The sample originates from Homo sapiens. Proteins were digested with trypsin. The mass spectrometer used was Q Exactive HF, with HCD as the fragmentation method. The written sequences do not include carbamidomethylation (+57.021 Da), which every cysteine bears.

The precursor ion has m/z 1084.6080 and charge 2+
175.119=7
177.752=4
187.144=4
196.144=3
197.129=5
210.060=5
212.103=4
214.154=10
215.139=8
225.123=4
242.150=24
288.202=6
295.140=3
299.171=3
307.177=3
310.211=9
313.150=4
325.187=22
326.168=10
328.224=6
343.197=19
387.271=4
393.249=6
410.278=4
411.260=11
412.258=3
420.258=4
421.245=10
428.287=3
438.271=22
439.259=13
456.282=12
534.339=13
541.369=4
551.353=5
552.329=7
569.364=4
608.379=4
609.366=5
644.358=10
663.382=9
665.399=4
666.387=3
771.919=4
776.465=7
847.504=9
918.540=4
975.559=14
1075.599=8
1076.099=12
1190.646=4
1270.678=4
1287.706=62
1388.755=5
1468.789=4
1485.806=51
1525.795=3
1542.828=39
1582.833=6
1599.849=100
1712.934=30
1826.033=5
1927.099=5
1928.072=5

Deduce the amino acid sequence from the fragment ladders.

The uncharged mass of the precursor at m/z 1084.6080 (2+) is 2167.201 Da.

For the y series, read from the C-terminus and start from water plus a proton (19.018):
y1 175.119: +156.101 = R
y2 288.202: +113.083 = L/I
y3 387.271: +99.069 = V
y4 534.339: +147.068 = F
y5 663.382: +129.043 = E
y6 776.465: +113.083 = L/I
y7 847.504: +71.039 = A
y8 918.540: +71.036 = A
y9 975.559: +57.019 = G
y11 1190.646: +215.087 = perhaps N + T, or Q + S (order unknown)
y12 1287.706: +97.060 = P
y13 1388.755: +101.049 = T
y14 1485.806: +97.051 = P
y15 1542.828: +57.022 = G
y16 1599.849: +57.021 = G
y17 1712.934: +113.085 = L/I
From the last y ion up to MH+: 455.27 = residues left unassigned

Series: b; read from: N-terminus; start: a proton (1.007):
b2 242.150: +241.143 = perhaps L/I + Q (order unknown)
b3 343.197: +101.047 = T
b4 456.282: +113.085 = L/I
b5 569.364: +113.082 = L/I

Partial sequence: [241.143 Da]TLLGGPTP[215.087 Da]GAALEFVLR. L is written for L/I.

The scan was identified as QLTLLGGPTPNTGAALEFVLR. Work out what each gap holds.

241.143: QL, 241.143 by calculation
215.087: NT, 215.091 by calculation
Calculated mass 2167.200 Da; observed 2167.201 Da.

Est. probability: 0.99
Ions assigned:
175.119,y1
187.144,internal LT-CO
197.129,internal LT-H2O
212.103,internal PN
214.154,a2
215.139,internal LT
225.123,b2-NH3
242.150,b2
288.202,y2
295.140,internal TPN-H2O
310.211,internal LTL-H2O
313.150,internal TPN
325.187,b3-H2O
326.168,b3-NH3
328.224,internal LTL
343.197,b3
387.271,y3
428.287,a4
438.271,b4-H2O
439.259,b4-NH3
456.282,b4
534.339,y4
541.369,a5
551.353,b5-H2O
569.364,b5
608.379,b6-H2O
609.366,b6-NH3
644.358,y12++
663.382,y5
665.399,b7-H2O
666.387,b7-NH3
771.919,y15++
776.465,y6
847.504,y7
918.540,y8
975.559,y9
1075.599,p-H2O++
1076.099,p-NH3++
1190.646,y11
1270.678,y12-NH3
1287.706,y12
1388.755,y13
1468.789,y14-NH3
1485.806,y14
1525.795,y15-NH3
1542.828,y15
1582.833,y16-NH3
1599.849,y16
1712.934,y17